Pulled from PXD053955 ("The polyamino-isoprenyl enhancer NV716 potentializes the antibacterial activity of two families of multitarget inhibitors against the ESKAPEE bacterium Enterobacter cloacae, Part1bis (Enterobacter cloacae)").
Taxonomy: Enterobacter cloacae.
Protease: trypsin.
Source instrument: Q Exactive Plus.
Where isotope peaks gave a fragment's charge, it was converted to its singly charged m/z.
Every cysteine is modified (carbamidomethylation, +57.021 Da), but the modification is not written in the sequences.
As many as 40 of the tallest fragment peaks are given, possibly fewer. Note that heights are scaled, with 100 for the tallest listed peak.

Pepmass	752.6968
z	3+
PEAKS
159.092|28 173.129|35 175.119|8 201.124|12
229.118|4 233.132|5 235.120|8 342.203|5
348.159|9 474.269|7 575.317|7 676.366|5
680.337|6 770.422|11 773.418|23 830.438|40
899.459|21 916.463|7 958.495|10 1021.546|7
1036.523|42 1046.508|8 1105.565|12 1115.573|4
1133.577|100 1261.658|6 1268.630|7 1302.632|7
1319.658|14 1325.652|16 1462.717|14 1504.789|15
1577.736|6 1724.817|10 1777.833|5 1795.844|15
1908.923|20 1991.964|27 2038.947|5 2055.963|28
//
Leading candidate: TVM(+15.99)LAFDHGYFQGPTTGLER
Probability correct: 99%
Modifications: oxidation on M3
Monoisotopic mass: 2255.0681 Da
Precursor mass error: +0.2 ppm
Explained intensity: 52%
Backbone bonds with an ion: 16 of 19
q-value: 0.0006
Order not shown by the fragments: T1-V2, G17-E19
Marked peaks: 830.438 [y8] | 173.129 [a2] | 2055.963 [y18] | 1991.964 [y18-CH4SO] | 773.418 [y7] | 1908.923 [y17] | 1325.652 [y12] | 1795.844 [y16] | 1462.717 [y13] | 1105.565 [y10] | 201.124 [b2] | 958.495 [y9] | 1724.817 [y15] | 348.159 [b3] | 175.119 [y1] | 575.317 [y5] | 474.269 [y4] | 1268.630 [y11] | 1577.736 [y14] | 1777.833 [y16-H2O] | 676.366 [y6] | 2038.947 [y18-NH3]